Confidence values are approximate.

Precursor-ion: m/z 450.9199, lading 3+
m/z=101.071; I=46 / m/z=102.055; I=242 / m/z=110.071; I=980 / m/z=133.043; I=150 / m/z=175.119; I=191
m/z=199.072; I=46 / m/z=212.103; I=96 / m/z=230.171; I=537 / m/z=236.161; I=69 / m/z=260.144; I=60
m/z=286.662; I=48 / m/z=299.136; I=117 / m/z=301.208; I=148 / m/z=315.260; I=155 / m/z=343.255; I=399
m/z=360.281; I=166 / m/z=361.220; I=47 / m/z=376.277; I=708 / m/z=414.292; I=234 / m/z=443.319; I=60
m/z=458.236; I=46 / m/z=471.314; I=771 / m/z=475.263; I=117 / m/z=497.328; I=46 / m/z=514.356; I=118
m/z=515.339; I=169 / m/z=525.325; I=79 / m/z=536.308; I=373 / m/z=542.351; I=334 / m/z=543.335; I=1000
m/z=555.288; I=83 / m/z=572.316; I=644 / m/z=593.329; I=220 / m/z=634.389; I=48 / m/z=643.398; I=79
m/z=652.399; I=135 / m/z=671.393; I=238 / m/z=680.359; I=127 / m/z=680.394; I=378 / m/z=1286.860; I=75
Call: [TMT6plex]-IQAESGC[Carbamidomethyl]K[TMT6plex] - 0.99
PTMs: a TMT 6/10/11-plex tag on the N-terminus, carbamidomethylation on C7 and a TMT 6/10/11-plex tag on K8 | Molecular formula: C51[13C]8H101N13[15N]2O18S | Explained intensity: 49% | Cleavages seen: 7 of 7 | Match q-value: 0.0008 | Protein match: Far upstream element-binding protein 3 (FUBP3, Q96I24) | Position in protein: 103-110 | Species: Homo sapiens | Order not fixed by the main ion series: none
Matched peaks: imm. Q = 101.071, imm. E = 102.055, imm. C(cam) = 133.043, intact tag = 230.171, y2-NH3++ = 260.144, a1+ = 315.260, b1+ = 343.255, y1+ = 376.277, a2+ = 443.319, b2+ = 471.314, a3+ = 514.356, b3-NH3+ = 525.325, y2+ = 536.308, b3+ = 542.351, y3+ = 593.329, a4+ = 643.398, b4+ = 671.393, y4+ = 680.359

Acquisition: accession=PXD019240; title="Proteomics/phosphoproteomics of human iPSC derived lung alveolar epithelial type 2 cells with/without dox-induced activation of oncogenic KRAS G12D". The sample derives from Homo sapiens. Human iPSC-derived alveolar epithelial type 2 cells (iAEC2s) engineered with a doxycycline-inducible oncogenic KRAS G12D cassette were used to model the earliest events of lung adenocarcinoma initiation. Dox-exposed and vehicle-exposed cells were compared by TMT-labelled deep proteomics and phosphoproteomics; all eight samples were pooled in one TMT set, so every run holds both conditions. Proteins were digested with trypsin. Acquisition instrument: Q Exactive HF-X. Where isotope peaks gave a fragment's charge, it was converted to its singly charged m/z.